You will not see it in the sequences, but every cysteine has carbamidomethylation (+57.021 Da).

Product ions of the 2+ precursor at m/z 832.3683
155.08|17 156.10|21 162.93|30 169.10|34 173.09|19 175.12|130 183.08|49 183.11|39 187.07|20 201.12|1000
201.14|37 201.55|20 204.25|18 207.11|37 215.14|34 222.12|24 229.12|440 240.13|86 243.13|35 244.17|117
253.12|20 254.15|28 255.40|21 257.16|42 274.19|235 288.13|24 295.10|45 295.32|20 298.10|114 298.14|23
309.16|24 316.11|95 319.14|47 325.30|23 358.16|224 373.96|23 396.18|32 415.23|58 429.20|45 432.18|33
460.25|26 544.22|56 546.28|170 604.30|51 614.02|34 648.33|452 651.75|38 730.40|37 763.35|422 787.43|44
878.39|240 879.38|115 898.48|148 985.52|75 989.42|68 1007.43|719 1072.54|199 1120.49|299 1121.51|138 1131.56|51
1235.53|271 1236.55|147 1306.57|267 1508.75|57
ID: DLEADIEDDTSGEVR
Conf.: confident, 99%
Modifications: none; Calculated monoisotopic mass: 1662.7221 Da; Precursor neutral mass: 1662.722 Da
Identified fragments:
m/z 175.12: y1
m/z 187.07: internal AD
m/z 201.12: a2
m/z 215.14: internal LE-CO
m/z 229.12: b2
m/z 243.13: internal LE
m/z 257.16: y2-NH3
m/z 274.19: y2
m/z 298.10: internal EAD-H2O
m/z 316.11: internal EAD
m/z 358.16: b3
m/z 429.20: b4
m/z 460.25: y4
m/z 544.22: b5
m/z 648.33: y6
m/z 763.35: y7
m/z 878.39: y8
m/z 989.42: y9-H2O
m/z 1007.43: y9
m/z 1235.53: y11
m/z 1306.57: y12

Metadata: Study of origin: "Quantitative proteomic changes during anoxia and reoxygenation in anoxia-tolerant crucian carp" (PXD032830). The study asks how the proteome of the anoxia-tolerant crucian carp responds to anoxia and reoxygenation. Brain, heart and liver from fish kept in normoxia, five days of anoxia, or five days of anoxia plus one day of reoxygenation (six fish per group) were analysed by label-free proteomics. The sample: organism: Carassius carassius. For digestion, trypsin was used. Source instrument: Q Exactive.